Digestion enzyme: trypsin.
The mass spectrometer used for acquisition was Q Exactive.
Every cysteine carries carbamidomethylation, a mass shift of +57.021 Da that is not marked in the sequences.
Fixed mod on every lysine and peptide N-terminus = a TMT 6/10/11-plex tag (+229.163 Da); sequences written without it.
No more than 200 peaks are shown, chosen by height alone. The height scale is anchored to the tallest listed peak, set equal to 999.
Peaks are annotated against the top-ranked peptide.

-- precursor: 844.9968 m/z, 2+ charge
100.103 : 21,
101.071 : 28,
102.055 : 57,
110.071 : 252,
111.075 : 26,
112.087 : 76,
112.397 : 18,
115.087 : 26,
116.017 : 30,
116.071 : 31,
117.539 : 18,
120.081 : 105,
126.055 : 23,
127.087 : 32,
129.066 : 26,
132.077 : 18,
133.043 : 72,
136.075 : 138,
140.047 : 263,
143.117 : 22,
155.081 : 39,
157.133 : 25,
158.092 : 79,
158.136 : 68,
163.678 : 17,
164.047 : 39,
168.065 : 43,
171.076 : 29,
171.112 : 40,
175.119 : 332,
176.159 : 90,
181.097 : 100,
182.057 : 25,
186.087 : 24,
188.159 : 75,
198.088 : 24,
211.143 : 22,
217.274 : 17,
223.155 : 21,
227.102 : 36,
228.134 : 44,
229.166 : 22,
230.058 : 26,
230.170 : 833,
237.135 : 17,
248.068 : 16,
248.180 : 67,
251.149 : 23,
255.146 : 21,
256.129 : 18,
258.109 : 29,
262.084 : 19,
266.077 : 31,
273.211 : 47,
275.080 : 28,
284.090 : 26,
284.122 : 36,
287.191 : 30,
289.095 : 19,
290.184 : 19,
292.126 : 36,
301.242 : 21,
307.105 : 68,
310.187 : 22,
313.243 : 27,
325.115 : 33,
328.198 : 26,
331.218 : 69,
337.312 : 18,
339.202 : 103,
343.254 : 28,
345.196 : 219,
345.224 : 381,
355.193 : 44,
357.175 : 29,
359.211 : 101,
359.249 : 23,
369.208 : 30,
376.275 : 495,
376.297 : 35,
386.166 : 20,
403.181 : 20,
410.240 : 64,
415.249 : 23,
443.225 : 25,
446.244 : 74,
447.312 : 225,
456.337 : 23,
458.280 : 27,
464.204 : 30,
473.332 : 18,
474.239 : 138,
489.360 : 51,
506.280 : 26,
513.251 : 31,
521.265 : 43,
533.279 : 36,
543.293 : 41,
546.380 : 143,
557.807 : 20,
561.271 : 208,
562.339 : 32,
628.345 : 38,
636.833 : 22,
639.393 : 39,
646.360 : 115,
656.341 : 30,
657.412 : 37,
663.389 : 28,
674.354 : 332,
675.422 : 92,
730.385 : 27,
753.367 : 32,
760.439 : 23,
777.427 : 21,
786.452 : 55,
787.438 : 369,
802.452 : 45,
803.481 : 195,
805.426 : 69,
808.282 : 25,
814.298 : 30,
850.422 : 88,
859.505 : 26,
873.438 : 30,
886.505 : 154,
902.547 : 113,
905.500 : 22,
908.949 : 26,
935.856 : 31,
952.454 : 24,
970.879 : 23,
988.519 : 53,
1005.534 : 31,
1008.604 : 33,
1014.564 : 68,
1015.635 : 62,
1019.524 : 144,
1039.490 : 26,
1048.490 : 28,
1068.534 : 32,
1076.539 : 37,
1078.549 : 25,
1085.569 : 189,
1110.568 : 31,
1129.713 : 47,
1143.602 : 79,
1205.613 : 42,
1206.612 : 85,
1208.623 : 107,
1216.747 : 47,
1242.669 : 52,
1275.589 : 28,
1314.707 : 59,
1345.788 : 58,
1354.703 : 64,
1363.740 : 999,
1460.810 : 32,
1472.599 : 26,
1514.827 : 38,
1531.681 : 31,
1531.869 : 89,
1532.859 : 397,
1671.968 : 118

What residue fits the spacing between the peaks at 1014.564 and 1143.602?
That is a gap of 129.038, so it matches glutamate (E) (residue mass 129.043).

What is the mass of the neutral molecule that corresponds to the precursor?
Mass (neutral) 1687.979 Da, computed as (m/z − 1.00728) × 2.

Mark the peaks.
cleaved tag 230.170, y1 376.275, b5 787.438, b4 674.354, y2 447.312, b1 345.196, b3 561.271, y5 803.481, b6 886.505, y3 546.380, b2 474.239, a4 646.360, y6 902.547, y4 675.422, b8 1143.602, a2 446.244, b7 1014.564, y7 1015.635, imm(E) 102.055, y5-NH3 786.452, b9 1242.669, y4-H2O 657.412, a3 533.279, b4-H2O 656.341, internal VQE 357.175, imm(Q) 101.071, y1-NH3 359.249

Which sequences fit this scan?
DESLLVQEVAK (99%)

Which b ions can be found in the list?
b1, b2, b3, b4, b5, b6, b7, b8 and b9.